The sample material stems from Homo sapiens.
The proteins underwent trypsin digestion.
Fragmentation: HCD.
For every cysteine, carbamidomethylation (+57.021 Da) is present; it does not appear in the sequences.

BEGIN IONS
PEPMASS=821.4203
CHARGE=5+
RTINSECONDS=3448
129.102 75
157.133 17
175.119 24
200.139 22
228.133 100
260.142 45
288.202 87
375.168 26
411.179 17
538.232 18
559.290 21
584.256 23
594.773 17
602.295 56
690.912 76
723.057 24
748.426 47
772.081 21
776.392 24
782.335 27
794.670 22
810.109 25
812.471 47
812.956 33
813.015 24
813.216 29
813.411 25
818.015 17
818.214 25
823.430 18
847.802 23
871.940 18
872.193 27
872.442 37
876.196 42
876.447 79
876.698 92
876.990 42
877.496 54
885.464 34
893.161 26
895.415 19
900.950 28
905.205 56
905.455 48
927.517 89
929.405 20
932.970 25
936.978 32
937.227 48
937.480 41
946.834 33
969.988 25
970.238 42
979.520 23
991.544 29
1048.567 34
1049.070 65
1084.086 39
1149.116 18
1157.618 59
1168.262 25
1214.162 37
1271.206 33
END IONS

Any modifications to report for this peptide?
Yes. Reportable: carbamylation on the N-terminus.

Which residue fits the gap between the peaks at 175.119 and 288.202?
The residue mass of leucine or isoleucine (L/I) is 113.084, which matches the gap of 113.083.

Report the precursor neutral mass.
That works out to 4102.065 Da: (m/z − 1.00728) × 5.

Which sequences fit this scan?
1. [+43.0058]-AIMKDPDDHTVCHLLFANQTEKDILLRPELEELR, probability 0.99

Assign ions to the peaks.
y1 175.119
a2 200.139
b2 228.133
internal MK 260.142
y2 288.202
internal MKD 375.168
internal CHL 411.179
b10++ 584.256
b5 602.295
y11++ 690.912
y18+++ 723.057
y12++ 748.426
y19+++ 772.081
b13++ 782.335
y13++ 812.471
precursor-NH3^5 818.015
precursor-NH3^5 isotope 818.214
y14++ 876.990
y14++ isotope 877.496
y7 885.464
y22+++ 893.161
b15++ 895.415
y15++ 927.517
b8 929.405
y24+++ 979.520
y16++ 991.544
y17++ 1048.567
y17++ isotope 1049.070
y18++ 1084.086
y19-NH3++ 1149.116
y19++ 1157.618
y20++ 1214.162

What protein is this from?
NADH-cytochrome b5 reductase 3 (CYB5R3, P00387), residues 193 to 226.